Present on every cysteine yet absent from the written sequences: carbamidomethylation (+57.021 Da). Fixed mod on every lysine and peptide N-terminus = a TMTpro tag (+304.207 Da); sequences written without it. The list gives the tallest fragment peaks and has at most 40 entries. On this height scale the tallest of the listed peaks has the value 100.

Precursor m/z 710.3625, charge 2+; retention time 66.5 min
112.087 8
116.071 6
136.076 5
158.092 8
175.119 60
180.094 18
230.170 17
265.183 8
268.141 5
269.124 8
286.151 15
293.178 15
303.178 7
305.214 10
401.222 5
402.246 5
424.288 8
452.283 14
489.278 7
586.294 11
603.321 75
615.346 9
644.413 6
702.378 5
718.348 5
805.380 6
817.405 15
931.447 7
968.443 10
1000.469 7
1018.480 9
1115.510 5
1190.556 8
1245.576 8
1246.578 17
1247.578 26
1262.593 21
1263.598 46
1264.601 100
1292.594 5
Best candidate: FYSDNSVQR 99%
PTMs: only the fixed ones
Elemental formula: C56[13C]7H95N15[15N]2O20
Calculated monoisotopic mass: 1418.7115 Da
Precursor mass error: -0.7 ppm
Intensity explained: 49%
Backbone bonds with an ion: 8 of 8
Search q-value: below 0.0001
From protein: Bone morphogenetic protein 1 (BMP1, P13497)
Position in protein: 841-849
Interpreted peaks: 112.087 -> imm(R-NH3) | 136.076 -> imm(Y) | 158.092 -> y1-NH3 | 175.119 -> y1 | 286.151 -> y2-NH3 | 303.178 -> y2 | 305.214 -> tag ion | 402.246 -> y3 | 424.288 -> a1 | 452.283 -> b1 | 489.278 -> y4 | 586.294 -> y5-NH3 | 603.321 -> y5 | 615.346 -> b2 | 702.378 -> b3 | 718.348 -> y6 | 805.380 -> y7 | 817.405 -> b4 | 931.447 -> b5 | 968.443 -> y8 | 1000.469 -> b6-H2O | 1018.480 -> b6

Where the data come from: Source organism: Homo sapiens. Peptides were produced with trypsin as the protease. MS/MS on Orbitrap Exploris 480, fragmentation by HCD.